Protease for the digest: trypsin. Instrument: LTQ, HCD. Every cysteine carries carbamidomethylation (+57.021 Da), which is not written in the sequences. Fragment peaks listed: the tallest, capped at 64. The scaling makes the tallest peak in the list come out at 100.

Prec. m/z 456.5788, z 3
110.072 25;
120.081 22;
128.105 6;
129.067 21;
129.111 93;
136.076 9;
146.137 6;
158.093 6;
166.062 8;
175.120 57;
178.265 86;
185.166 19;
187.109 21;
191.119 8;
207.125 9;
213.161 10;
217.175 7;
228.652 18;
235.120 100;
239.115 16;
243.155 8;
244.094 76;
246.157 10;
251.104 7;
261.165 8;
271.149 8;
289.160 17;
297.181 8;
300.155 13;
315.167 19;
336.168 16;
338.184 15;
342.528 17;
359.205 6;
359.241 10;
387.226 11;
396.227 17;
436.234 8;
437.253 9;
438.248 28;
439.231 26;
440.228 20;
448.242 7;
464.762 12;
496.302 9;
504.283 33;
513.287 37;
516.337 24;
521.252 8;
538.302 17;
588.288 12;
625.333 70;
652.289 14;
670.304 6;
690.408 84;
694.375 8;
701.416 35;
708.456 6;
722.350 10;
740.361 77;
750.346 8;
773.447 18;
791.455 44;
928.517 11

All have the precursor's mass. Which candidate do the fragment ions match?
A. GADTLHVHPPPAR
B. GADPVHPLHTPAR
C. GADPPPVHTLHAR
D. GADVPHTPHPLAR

The answer is D.

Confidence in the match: very high, 99%
Peak identities:
110.07,immonium H
129.07,b_2
158.09,y_1-NH3
175.12,y_1
228.65,y_4^2+
244.09,b_3
246.16,y_2
297.18,y_5^2+
336.17,int. PHT
359.24,y_3
387.23,y_7-H2O^2+
396.23,y_7^2+
464.76,y_8^2+
504.28,y_9-H2O^2+
513.29,y_9^2+
690.41,y_6
773.45,y_7-H2O
791.46,y_7
928.52,y_8